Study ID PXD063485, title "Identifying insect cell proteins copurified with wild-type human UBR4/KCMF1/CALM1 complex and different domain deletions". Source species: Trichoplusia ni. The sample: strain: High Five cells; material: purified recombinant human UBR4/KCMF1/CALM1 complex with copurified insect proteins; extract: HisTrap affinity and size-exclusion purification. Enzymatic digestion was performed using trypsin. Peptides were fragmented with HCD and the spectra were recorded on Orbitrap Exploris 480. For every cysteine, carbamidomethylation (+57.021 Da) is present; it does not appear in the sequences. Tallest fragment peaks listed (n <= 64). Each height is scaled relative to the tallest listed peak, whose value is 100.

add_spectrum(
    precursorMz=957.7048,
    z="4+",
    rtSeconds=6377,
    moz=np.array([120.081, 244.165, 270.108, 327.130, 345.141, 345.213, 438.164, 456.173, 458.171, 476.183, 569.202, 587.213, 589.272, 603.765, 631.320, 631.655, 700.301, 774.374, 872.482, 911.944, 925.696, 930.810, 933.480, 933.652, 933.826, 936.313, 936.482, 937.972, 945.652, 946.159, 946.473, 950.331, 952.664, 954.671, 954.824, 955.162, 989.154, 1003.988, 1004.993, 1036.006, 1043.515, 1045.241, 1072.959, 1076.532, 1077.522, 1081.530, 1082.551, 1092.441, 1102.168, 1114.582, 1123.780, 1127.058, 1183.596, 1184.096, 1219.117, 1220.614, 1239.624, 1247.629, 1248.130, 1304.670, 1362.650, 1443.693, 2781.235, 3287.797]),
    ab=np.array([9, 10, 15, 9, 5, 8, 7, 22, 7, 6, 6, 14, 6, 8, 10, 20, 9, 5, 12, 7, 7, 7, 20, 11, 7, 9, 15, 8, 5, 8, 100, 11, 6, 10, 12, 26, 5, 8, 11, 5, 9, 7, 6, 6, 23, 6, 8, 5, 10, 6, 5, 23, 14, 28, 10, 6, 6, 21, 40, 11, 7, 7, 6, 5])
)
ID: (+43.01)-SGPNGMLYGGDEIGALVFDPGHHSLRVGYAQEDTPK
ID confidence: very low, 35%
Could also be: none in contention
Measured neutral mass: 3826.790 Da
Annotation: y_2 at 244.165, y_3 at 345.213, y_17^2+ at 946.473, y_17^3+ at 631.320, y_18^2+ at 1003.988, y_19^2+ at 1077.522, y_20^2+ at 1127.058, y_21^2+ at 1183.596, y_22^2+ at 1219.117, y_23^2+ at 1247.629, y_28^3+ at 989.154, y_29^3+ at 1043.515, b_7 at 700.301, b_11 at 1092.441, int DPG at 270.108, imm. F at 120.081, y_17^3+ 13C at 631.655, y_21^2+ 13C at 1184.096, y_23^2+ 13C at 1248.130